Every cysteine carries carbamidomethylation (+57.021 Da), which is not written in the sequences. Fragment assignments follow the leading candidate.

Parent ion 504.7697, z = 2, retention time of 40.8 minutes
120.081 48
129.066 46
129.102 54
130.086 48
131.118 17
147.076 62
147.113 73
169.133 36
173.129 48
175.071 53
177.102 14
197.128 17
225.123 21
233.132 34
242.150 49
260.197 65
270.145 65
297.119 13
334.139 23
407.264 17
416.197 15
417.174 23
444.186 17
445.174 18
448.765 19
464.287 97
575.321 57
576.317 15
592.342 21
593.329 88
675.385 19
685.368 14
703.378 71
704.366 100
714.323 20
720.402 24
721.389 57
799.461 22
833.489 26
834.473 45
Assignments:
147.113 → y1 +K
260.197 → y2 +L
407.264 → y3 +F
464.287 → y4 +G
593.329 → y5 +Q[Deamidated]
721.389 → y6 +Q
834.473 → y7 +L
175.071 → b2 +SS
129.102 → y1-H2O
130.086 → y1-NH3
704.366 → y6-NH3
270.145 → b3-H2O
147.076 → a2
242.150 → internal LQ
334.139 → internal Q[Deamidated]GF
120.081 → imm. F
Candidate peptides:
  SSLQQ[Deamidated]GFLK	moderate
  SSLQ[Deamidated]QGFLK	very low
Observed mass: 1007.525 Da

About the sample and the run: The analysed material came from Homo sapiens. For digestion, trypsin was used. Ions fragmented via HCD.